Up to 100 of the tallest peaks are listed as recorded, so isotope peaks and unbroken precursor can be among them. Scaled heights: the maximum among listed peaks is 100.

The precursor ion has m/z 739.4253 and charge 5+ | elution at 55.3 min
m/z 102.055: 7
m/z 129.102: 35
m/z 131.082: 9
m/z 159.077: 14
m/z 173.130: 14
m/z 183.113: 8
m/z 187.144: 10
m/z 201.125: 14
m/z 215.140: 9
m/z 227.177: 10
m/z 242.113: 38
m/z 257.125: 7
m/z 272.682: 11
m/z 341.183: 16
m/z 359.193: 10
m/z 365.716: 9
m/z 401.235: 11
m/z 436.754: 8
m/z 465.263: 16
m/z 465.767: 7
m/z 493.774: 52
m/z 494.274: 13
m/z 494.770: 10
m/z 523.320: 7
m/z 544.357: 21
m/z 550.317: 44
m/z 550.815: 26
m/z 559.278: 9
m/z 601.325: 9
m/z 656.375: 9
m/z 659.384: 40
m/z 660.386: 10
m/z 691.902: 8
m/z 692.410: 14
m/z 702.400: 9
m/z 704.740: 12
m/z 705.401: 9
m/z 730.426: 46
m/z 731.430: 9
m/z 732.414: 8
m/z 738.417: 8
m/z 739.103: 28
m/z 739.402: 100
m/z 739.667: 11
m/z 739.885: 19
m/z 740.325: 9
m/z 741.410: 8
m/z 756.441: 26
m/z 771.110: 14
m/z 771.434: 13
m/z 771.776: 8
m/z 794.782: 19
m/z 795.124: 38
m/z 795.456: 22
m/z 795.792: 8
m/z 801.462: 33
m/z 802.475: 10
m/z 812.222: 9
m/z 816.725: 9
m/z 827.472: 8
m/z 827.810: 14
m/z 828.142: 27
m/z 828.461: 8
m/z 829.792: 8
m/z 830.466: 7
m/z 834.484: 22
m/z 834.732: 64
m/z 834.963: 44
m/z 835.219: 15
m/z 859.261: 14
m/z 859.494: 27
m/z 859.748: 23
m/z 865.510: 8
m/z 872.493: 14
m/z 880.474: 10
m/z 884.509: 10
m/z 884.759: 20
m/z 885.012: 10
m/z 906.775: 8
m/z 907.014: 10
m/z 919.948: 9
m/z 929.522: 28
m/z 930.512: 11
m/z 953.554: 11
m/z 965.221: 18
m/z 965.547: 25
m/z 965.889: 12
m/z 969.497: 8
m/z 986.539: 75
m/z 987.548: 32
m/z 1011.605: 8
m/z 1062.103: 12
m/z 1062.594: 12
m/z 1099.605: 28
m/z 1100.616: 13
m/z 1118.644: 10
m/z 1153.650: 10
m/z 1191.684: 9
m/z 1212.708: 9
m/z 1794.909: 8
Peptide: ASTVAEIKPTTLVAAQSLVKELETLIGGAAAN(+0.98)GAIKR
How sure: near certain
Monoisotopic mass: 3692.0724 Da
Share of listed intensity explained: 60%
Bonds covered: 20 of 36
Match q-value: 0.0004
Protein: H(2)-forming methylenetetrahydromethanopterin dehydrogenase related protein (hmdII, Q6LWJ3)
Protein positions: 298-334
Stretches of unproven order: A1-S2, T3-V4, A5-E6, I7-K8, P9-T11, A15-Q16, L18-V19, K20-T24, G33-R37
Fragment assignments: y11 986.539, y11^2+ 493.774, y7 730.426, y12^2+ 550.317, b17^2+ 834.963, y6 659.384, y24^3+ 13C 795.124, b3-18 242.113, y8 801.462, y11 13C 987.548, y10 929.522, b11 1099.605, b24^3+ 13C 828.142, y12^2+ 13C 550.815, y29^3+ 13C 965.547, y24^3+ 13C2 795.456, y5 544.357, y24^3+ 794.782, y29^3+ 965.221, b4-18 341.183, y10^2+ 465.263, y23^3+ 771.110, b24^3+ 827.810, int TV 201.125, int TV-28 173.130, b2 159.077, y9 872.493, b11 13C 1100.616, y11^2+ 13C 494.274, y29^3+ 13C2 965.889, y21^3+ 704.740, y8^2+ 401.235, y5^2+ 272.682, b9-17 880.474, y18^2+ 907.014, y6 13C 660.386, int LI 227.177, b4 359.193, int TL-28 187.144, a2 131.082, int TL 215.140, y7^2+ 365.716, y24^2+ 1191.684, b12 1212.708, b13^2+ 656.375, b6 559.278, y7 13C 731.430, b14^2+ 691.902, y9^2+ 436.754, int TV-18 183.113, b25^3+ 865.510, y24^3+ 13C3 795.792, imm(E) 102.055, int GGAA 257.125, y10^2+ 13C 465.767

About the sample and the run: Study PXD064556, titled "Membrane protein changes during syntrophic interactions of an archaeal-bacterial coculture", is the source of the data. The study's record names Nitratidesulfovibrio vulgaris str. Hildenborough and Methanococcus maripaludis S2. Conditions of this sample: treatment: monoculture; material: whole cells; medium: CCMA medium, anaerobic, 37 °C; time: stationary phase. The digestion used trypsin. Data were collected with HCD fragmentation on Orbitrap Exploris 480.